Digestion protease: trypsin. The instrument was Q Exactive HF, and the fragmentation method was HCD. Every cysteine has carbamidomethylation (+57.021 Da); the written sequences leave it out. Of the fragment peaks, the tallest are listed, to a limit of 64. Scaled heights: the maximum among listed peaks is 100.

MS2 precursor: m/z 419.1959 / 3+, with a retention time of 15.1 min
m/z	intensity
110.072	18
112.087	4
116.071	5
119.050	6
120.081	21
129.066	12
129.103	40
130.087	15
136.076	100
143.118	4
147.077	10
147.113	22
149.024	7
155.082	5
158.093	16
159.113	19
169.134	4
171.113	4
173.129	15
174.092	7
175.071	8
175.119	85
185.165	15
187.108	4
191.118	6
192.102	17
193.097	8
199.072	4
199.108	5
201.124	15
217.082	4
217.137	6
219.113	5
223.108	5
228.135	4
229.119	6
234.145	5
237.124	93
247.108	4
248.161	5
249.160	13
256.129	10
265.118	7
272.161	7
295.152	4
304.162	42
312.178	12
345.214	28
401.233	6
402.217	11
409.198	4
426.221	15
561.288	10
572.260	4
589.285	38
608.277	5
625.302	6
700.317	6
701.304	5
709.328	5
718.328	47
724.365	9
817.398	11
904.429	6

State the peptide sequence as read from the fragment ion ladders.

Precursor record: m/z 419.1959 | charge 3+ | neutral mass 1254.566 Da.

The y ions, taken from the C-terminus, build up from water plus a proton (19.018):
y1 175.119: +156.101 = R
y2 312.178: +137.059 = H
y3 426.221: +114.043 = N
y4 589.285: +163.064 = Y
y5 718.328: +129.043 = E
y6 817.398: +99.070 = V
y7 904.429: +87.031 = S
Difference between MH+ and the last y ion: 351.14 = residues not identified by this step

Putting the steps together: [351.14]SVEYNHR. This is not a full sequence.

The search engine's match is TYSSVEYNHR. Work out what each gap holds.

351.14 = TYS (calculated 351.143)
Peptide mass: 1254.563 Da (calculated).

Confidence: high
Peak assignments:
- 175.119: y1
- 312.178: y2
- 426.221: y3
- 589.285: y4
- 718.328: y5
- 817.398: y6
- 409.198: y6 2+
- 904.429: y7
- 265.118: b2
- 158.093: y1-NH3
- 295.152: y2-NH3
- 572.260: y4-NH3
- 700.317: y5-H2O
- 701.304: y5-NH3
- 247.108: b2-H2O
- 237.124: a2
- 147.077: SS-CO internal
- 159.113: SV-CO internal
- 175.071: SS internal
- 187.108: SV internal
- 201.124: VE-CO internal
- 229.119: VE internal
- 110.072: imm H
- 112.087: imm R-NH3
- 136.076: imm Y